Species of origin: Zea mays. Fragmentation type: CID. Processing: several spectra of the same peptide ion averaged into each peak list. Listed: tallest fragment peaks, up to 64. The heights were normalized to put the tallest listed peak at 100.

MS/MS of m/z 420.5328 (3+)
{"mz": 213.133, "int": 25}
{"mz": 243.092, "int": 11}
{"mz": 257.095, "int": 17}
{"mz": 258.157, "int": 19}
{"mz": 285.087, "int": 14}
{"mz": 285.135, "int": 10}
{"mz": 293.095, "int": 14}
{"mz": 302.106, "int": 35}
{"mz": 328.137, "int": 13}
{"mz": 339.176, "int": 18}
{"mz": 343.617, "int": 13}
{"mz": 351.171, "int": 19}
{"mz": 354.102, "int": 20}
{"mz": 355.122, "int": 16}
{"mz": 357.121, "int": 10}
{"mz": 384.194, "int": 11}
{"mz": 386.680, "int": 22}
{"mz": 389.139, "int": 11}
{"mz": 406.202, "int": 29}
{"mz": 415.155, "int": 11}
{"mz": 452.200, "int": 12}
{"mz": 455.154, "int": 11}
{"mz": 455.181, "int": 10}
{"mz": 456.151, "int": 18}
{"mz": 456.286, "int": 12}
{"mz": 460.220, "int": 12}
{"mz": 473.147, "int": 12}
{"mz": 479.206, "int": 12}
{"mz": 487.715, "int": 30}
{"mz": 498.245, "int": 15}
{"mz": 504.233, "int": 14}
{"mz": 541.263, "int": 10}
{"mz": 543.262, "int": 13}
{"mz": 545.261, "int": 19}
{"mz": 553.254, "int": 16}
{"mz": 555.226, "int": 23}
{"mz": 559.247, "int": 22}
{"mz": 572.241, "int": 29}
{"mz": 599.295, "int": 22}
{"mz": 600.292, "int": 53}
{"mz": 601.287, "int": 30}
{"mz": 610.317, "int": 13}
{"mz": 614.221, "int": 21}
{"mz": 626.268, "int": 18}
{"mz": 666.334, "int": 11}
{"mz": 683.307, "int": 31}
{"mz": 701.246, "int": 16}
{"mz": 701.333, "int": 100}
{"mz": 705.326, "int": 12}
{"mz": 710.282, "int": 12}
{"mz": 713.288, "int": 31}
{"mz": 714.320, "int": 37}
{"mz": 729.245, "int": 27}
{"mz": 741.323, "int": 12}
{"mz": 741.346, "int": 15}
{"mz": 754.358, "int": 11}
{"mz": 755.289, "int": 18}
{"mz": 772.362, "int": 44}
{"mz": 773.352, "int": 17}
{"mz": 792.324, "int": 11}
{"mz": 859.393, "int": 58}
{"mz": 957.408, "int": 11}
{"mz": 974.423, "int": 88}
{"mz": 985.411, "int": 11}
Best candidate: VWDSATGHC[Carbamidomethyl]VK
Chance of being right: 0.99
PTMs: carbamidomethylation on C9
Molecular formula: C54H82N16O17S
Monoisotopic mass: 1258.5765 Da
Matched intensity: 50%
Backbone bonds with an ion: 7 of 10
Residues whose order the peaks leave open: V1-W2, C9-K11
Peak annotations:
{"mz": 213.133, "int": 25} = unknown
{"mz": 243.092, "int": 11} = unknown
{"mz": 257.095, "int": 17} = unknown
{"mz": 258.157, "int": 19} = a2
{"mz": 285.087, "int": 14} = unknown
{"mz": 285.135, "int": 10} = unknown
{"mz": 293.095, "int": 14} = unknown
{"mz": 302.106, "int": 35} = WD internal
{"mz": 328.137, "int": 13} = unknown
{"mz": 339.176, "int": 18} = unknown
{"mz": 343.617, "int": 13} = unknown
{"mz": 351.171, "int": 19} = y6 2+
{"mz": 354.102, "int": 20} = unknown
{"mz": 355.122, "int": 16} = unknown
{"mz": 357.121, "int": 10} = unknown
{"mz": 384.194, "int": 11} = unknown
{"mz": 386.680, "int": 22} = y7 2+
{"mz": 389.139, "int": 11} = WDS internal
{"mz": 406.202, "int": 29} = y3
{"mz": 415.155, "int": 11} = unknown
{"mz": 452.200, "int": 12} = unknown
{"mz": 455.154, "int": 11} = unknown
{"mz": 455.181, "int": 10} = unknown
{"mz": 456.151, "int": 18} = unknown
{"mz": 456.286, "int": 12} = unknown
{"mz": 460.220, "int": 12} = unknown
{"mz": 473.147, "int": 12} = unknown
{"mz": 479.206, "int": 12} = y9-NH3 2+
{"mz": 487.715, "int": 30} = y9 2+
{"mz": 498.245, "int": 15} = unknown
{"mz": 504.233, "int": 14} = unknown
{"mz": 541.263, "int": 10} = unknown
{"mz": 543.262, "int": 13} = y4
{"mz": 545.261, "int": 19} = unknown
{"mz": 553.254, "int": 16} = unknown
{"mz": 555.226, "int": 23} = unknown
{"mz": 559.247, "int": 22} = b5
{"mz": 572.241, "int": 29} = y10-NH3 2+
{"mz": 599.295, "int": 22} = unknown
{"mz": 600.292, "int": 53} = y5
{"mz": 601.287, "int": 30} = y5 isotope
{"mz": 610.317, "int": 13} = unknown
{"mz": 614.221, "int": 21} = unknown
{"mz": 626.268, "int": 18} = unknown
{"mz": 666.334, "int": 11} = unknown
{"mz": 683.307, "int": 31} = y6-H2O
{"mz": 701.246, "int": 16} = unknown
{"mz": 701.333, "int": 100} = y6
{"mz": 705.326, "int": 12} = unknown
{"mz": 710.282, "int": 12} = unknown
{"mz": 713.288, "int": 31} = unknown
{"mz": 714.320, "int": 37} = unknown
{"mz": 729.245, "int": 27} = unknown
{"mz": 741.323, "int": 12} = unknown
{"mz": 741.346, "int": 15} = unknown
{"mz": 754.358, "int": 11} = y7-H2O
{"mz": 755.289, "int": 18} = unknown
{"mz": 772.362, "int": 44} = y7
{"mz": 773.352, "int": 17} = y7 isotope
{"mz": 792.324, "int": 11} = unknown
{"mz": 859.393, "int": 58} = y8
{"mz": 957.408, "int": 11} = y9-NH3
{"mz": 974.423, "int": 88} = y9
{"mz": 985.411, "int": 11} = unknown